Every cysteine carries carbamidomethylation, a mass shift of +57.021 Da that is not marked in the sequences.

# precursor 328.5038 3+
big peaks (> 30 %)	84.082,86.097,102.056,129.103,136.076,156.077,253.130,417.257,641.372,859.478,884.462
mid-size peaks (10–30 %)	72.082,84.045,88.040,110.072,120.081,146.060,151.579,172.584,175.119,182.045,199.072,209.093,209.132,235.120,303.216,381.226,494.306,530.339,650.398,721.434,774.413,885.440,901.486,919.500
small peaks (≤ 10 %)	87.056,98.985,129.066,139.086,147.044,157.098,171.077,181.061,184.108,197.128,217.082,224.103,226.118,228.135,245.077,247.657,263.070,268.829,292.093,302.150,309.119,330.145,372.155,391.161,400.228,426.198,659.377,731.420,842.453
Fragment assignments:
* 156.077 = y1
* 253.130 = y2
* 381.226 = y3
* 494.306 = y4
* 247.657 = y4++
* 650.398 = y6
* 721.434 = y7
* 263.070 = b2
* 235.120 = y2-H2O
* 199.072 = b2-CH4SO
* 426.198 = b5-CH4SO
* 88.040 = a1
* 228.135 = internal AGV
* 72.082 = imm(V)
* 84.082 = imm(K-NH3)
* 86.097 = imm(L/I)
* 110.072 = imm(H)
Top hit: DM[+15.9949]AGVLKPH
Probability correct: 99%
PTMs: oxidation on M2 | Precursor mass error: -1.0 ppm | Matched intensity: 34% | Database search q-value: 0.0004 | Protein match: Pyruvate carboxylase (SMACR_05967, A0A8S8ZUM7) | Protein positions: 714-722 | Organism: Sordaria macrospora | Precursor neutral mass: 982.490 Da

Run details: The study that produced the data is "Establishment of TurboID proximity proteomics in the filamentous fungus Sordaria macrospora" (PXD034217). The sample derives from Sordaria macrospora. The study establishes TurboID-based proximity labeling (BioID) in the filamentous fungus Sordaria macrospora, using the STRIPAK complex interactor SCI1 as bait. Four biological replicates of a deletion strain complemented with SCI1-TurboID and four of a control strain expressing free TurboID were biotin-boosted, and biotinylated proteins were affinity-enriched and quantified label-free. Conditions of this sample: material: mycelium; medium: Sordaria Westergaard's medium with 50 nM biotin and 40 mg/L arginine; time: 4 days growth; treatment: biotin boost 10 µM, 30 min; extract: biotin affinity purification (Strep-Tactin). The peptides result from digestion with trypsin. The mass spectrometer used for acquisition was Q Exactive HF. Note that fragments of known charge are reported as if singly charged.